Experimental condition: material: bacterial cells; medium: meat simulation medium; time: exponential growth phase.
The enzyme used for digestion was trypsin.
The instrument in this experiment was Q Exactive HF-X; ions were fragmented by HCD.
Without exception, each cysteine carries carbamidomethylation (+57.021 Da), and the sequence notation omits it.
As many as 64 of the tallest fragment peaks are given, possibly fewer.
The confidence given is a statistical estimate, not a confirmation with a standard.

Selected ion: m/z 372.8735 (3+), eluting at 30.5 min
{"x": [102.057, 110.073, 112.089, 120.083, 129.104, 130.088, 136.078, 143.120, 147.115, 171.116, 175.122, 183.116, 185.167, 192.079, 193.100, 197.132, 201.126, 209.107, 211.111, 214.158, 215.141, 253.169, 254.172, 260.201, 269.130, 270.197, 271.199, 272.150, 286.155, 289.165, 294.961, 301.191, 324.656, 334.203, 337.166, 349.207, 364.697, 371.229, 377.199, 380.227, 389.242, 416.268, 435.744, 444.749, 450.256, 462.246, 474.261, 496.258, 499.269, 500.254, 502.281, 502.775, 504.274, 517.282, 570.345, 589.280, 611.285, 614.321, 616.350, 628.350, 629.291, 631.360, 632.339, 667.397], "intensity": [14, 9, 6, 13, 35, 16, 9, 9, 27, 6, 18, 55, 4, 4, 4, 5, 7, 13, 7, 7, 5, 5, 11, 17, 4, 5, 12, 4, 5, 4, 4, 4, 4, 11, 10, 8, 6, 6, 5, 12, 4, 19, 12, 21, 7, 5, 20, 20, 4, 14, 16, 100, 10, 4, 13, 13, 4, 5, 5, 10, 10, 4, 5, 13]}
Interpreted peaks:
y1	147.115
y2	260.201
y3	389.242
y4	504.274
y6++	380.227
y7++	444.749
y1-H2O	129.104
y1-NH3	130.088
y7-H2O++	435.744
b2-H2O	211.111
b4-H2O	496.258
a1	102.057
a2	201.126
internal-ERVD	500.254
immonium R-NH3	112.089
Likeliest peptide: EVERVDELK
Reliability: confident
PTMs: none | Formula: C47H81N13O18 | Theoretical neutral mass: 1115.5823 Da | Explained intensity: 30% | Precursor neutral mass: 1115.599 Da